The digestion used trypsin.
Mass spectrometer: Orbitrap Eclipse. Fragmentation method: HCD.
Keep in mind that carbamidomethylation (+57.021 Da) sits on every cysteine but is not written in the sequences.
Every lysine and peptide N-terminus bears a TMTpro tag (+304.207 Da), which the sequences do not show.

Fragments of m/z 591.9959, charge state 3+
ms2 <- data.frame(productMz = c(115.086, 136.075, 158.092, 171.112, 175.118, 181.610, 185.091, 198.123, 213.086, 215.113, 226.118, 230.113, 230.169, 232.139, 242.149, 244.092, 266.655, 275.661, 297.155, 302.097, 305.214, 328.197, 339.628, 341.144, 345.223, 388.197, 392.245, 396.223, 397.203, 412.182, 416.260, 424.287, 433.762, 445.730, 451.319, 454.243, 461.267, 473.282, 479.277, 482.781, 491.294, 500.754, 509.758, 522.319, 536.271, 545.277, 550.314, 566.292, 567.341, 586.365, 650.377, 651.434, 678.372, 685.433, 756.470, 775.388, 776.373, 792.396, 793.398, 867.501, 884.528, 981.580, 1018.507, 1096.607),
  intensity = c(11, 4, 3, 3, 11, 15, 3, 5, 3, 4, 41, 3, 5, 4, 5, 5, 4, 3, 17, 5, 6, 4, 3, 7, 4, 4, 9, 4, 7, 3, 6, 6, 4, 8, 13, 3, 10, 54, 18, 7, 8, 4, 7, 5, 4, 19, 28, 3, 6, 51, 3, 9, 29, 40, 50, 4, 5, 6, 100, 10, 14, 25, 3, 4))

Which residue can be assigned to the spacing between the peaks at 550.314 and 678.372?
The distance between the peaks is 128.058, which fits the residue mass of glutamine (Q), 128.059.

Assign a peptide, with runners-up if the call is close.
SSAQDPQAVLGALGR, probability 0.99

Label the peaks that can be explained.
m/z 158.092: y1-NH3+
m/z 171.112: internal AV
m/z 175.118: y1+
m/z 185.091: internal DP-CO
m/z 198.123: internal PQ-CO
m/z 213.086: internal DP
m/z 215.113: y2-NH3+
m/z 226.118: internal PQ
m/z 232.139: y2+
m/z 242.149: internal LGA
m/z 244.092: internal QD
m/z 297.155: internal PQA
m/z 305.214: tag ion
m/z 328.197: y3-NH3+
m/z 341.144: internal QDP
m/z 345.223: y3+
m/z 392.245: b1+
m/z 396.223: internal PQAV
m/z 412.182: internal AQDP
m/z 416.260: y4+
m/z 461.267: b2-H2O+
m/z 473.282: y5+
m/z 479.277: b2+
m/z 482.781: y10-NH3++
m/z 491.294: y10++
m/z 522.319: a3+
m/z 550.314: b3+
m/z 586.365: y6+
m/z 650.377: a4+
m/z 678.372: b4+
m/z 685.433: y7+
m/z 756.470: y8+
m/z 775.388: b5-H2O+
m/z 776.373: b5-NH3+
m/z 793.398: b5+
m/z 867.501: y9-NH3+
m/z 884.528: y9+
m/z 981.580: y10+
m/z 1018.507: b7+
m/z 1096.607: y11+

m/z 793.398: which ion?
The ion b5+ accounts for m/z 793.398: the first 5 residues (SSAQD), charge 1+.

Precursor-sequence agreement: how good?
m/z calculated: 591.9975. Resulting error: -2.6 ppm.

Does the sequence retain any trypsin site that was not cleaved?
None were missed.